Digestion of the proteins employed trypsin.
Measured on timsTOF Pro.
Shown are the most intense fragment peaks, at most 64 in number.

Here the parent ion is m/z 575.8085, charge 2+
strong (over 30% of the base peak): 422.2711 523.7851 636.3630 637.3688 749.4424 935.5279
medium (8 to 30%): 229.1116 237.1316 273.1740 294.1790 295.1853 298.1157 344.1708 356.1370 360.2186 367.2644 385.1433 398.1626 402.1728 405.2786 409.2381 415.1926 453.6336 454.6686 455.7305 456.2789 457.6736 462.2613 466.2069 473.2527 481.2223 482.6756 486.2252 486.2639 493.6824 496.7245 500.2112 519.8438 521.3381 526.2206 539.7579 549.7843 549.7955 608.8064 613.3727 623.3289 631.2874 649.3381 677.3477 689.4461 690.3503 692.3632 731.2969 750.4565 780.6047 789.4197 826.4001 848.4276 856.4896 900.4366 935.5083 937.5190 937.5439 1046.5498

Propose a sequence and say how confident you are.
SQWLDVKFK
Probability correct: 99%

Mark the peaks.
294.1790 y2, 422.2711 y3, 521.3381 y4, 636.3630 y5, 749.4424 y6, 935.5279 y7, 402.1728 b3, 1046.5498 y8-NH3, 523.7851 y8-NH3^2, 385.1433 b3-NH3, 415.1926 int. WLD, 456.2789 int. LDVK

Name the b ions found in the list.
b3.

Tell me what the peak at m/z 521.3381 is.
The annotation at m/z 521.3381 is y4, which stands for the last 4 residues (VKFK), charge 1+.

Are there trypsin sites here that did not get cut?
The enzyme failed to cut after K7, giving a count of 1.

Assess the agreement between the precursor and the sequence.
The theoretical m/z is 575.8164, which gives an error of -13.7 ppm.